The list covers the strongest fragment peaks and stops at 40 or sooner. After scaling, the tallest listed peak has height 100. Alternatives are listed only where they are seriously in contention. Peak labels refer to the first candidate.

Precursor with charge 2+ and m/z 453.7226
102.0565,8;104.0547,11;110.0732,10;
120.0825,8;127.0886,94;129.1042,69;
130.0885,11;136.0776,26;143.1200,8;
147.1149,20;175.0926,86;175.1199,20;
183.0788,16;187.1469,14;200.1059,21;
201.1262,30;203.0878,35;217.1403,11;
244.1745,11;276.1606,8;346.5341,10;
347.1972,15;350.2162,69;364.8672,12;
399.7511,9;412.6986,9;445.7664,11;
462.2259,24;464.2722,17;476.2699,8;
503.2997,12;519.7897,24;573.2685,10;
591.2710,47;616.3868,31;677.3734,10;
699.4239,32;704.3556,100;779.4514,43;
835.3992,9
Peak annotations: 102.06 -> Imm-E; 104.05 -> Imm-M; 129.10 -> y1-H2O; 130.09 -> y1-NH3; 147.11 -> y1; 175.09 -> a2; 203.09 -> b2; 276.16 -> y2; 347.20 -> y3; 462.23 -> y4; 591.27 -> y5; 704.36 -> y6; 835.40 -> y7
Proposed sequence: AMIEDAEK, high
PTMs: none
Chemical formula: C37H63N9O15S
Calculated monoisotopic mass: 905.4164 Da
Matched intensity: 44%
Cleavages seen: 7 of 7
Protein match: Cysteine synthase (cysK, A0A2X0PVX8)
Protein positions: 50-57
Measured neutral mass: 905.431 Da
Residues whose order the peaks leave open: none

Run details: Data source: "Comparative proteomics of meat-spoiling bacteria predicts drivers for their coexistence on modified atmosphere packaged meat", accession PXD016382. Sample conditions: material: bacterial cells; medium: meat simulation medium; time: exponential growth phase. The sample was digested using trypsin. The spectra come from Q Exactive HF-X, and fragmentation was by HCD.